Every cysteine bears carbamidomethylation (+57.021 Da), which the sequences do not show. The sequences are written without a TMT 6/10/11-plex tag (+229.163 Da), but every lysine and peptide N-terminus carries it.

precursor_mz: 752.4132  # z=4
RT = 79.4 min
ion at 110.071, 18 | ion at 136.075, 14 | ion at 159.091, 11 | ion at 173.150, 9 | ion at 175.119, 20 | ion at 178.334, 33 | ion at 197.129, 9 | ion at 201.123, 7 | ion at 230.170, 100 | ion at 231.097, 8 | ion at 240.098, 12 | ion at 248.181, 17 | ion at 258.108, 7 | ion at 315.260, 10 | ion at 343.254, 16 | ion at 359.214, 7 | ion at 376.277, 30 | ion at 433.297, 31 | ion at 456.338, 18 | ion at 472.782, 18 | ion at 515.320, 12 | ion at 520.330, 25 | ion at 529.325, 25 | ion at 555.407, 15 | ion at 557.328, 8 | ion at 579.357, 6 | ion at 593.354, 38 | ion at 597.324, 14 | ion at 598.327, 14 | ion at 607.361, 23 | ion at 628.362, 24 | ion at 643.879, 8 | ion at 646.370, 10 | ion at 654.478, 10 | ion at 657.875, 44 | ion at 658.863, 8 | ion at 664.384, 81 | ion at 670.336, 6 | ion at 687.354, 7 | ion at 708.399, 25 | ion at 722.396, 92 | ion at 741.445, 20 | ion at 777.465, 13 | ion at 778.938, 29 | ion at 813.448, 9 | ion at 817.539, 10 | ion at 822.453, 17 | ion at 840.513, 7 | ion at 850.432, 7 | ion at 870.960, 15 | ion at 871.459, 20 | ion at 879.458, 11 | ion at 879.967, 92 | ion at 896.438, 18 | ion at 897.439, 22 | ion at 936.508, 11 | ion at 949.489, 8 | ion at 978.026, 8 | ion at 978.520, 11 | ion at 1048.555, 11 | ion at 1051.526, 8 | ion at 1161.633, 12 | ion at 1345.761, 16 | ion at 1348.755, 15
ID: ENKNLQEEISDLTEQLGSSGK 99%
PTMs: only the fixed ones; Monoisotopic mass: 3005.6126 Da; Precursor mass error: +3.7 ppm; Intensity explained: 61%; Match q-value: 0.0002; Taxon: Homo sapiens
Fragment ions: 376.277 is y(1) +K; 433.297 is y(2) +G; 520.330 is y(3) +S; 607.361 is y(4) +S; 664.384 is y(5) +G; 777.465 is y(6) +L; 359.214 is b(1) +E; 472.782 is b(4) 2+ +NKN; 529.325 is b(5) 2+ +L; 593.354 is b(6) 2+ +Q; 657.875 is b(7) 2+ +E; 722.396 is b(8) 2+ +E; 778.938 is b(9) 2+ +I; 822.453 is b(10) 2+ +S; 879.967 is b(11) 2+ +D; 936.508 is b(12) 2+ +L; 646.370 is y(5)-H2O; 813.448 is b(10)-H2O 2+; 870.960 is b(11)-H2O 2+; 871.459 is b(11)-NH3 2+; 978.026 is b(13)-H2O 2+; 978.520 is b(13)-NH3 2+; 201.123 is int. IS; 231.097 is int. TE; 240.098 is int. QE-H2O; 258.108 is int. QE; 230.170 is intact tag

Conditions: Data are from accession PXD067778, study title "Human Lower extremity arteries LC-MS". Taxonomy: Homo sapiens. Sample details: material: lower extremity artery. The protease here was trypsin. MS2 spectra: HCD, acquired on TripleTOF 5600.